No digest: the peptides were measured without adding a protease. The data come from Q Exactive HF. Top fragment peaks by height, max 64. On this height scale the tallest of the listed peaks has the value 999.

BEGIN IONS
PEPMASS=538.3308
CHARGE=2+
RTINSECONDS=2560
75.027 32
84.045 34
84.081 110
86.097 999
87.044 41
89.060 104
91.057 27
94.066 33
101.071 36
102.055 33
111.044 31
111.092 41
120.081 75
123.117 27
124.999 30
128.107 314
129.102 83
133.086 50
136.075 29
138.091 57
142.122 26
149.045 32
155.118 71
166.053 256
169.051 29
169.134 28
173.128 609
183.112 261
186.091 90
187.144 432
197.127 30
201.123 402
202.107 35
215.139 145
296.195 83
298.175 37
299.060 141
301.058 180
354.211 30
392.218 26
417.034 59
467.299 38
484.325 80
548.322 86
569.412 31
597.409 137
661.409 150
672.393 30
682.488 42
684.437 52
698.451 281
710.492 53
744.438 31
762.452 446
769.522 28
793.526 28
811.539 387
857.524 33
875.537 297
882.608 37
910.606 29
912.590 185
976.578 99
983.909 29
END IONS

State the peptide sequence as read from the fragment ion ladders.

In neutral form, the 2+ precursor at m/z 538.3308 has a mass of 1074.647 Da.

The y ladder begins at 19.018 (water plus a proton) and is read from the C-terminus:
y1 166.053: +147.035 = M(+15.99)
y3 392.218: +226.165 = possibly L/I + L/I
y4 548.322: +156.104 = R
y5 661.409: +113.087 = L/I
y6 762.452: +101.043 = T
y7 875.537: +113.085 = L/I
y8 976.578: +101.041 = T
Subtract the last y ion from the whole peptide (MH+): 99.08 = V

b ions read from the N-terminal end; the starting point is a proton (1.007):
b2 201.123: +200.116 = a gap that may be L/I + S, or T + V (this step gives no order)
b ion 684.437: +483.314 = residues left unassigned
b ion 910.606: +226.169 = possibly L/I + L/I
End of the b ladder to MH+ - H2O: 147.04 = M(+15.99)

Sequence with mass gaps: VTLTLR(226.169 Da)M[+15.9949]. Each L may be isoleucine.

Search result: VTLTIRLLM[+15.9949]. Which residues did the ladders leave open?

- LL: calculated 226.168, observed 226.169
Peptide mass: 1074.647 Da (calculated).

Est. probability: 99%
Peak labels: imm L/I 86.097, y1-CH4SO 102.055, y1 166.053, a2 173.128, b2-H2O 183.112, b2 201.123, y2-CH4SO 215.139, b3-H2O 296.195, y3 392.218, y4-CH4SO 484.325, y4 548.322, y5-CH4SO 597.409, y5 661.409, b6 684.437, y6-CH4SO 698.451, y6-H2O 744.438, y6 762.452, y7-CH4SO 811.539, y7-H2O 857.524, y7 875.537, a8 882.608, b8 910.606, y8-CH4SO 912.590, y8 976.578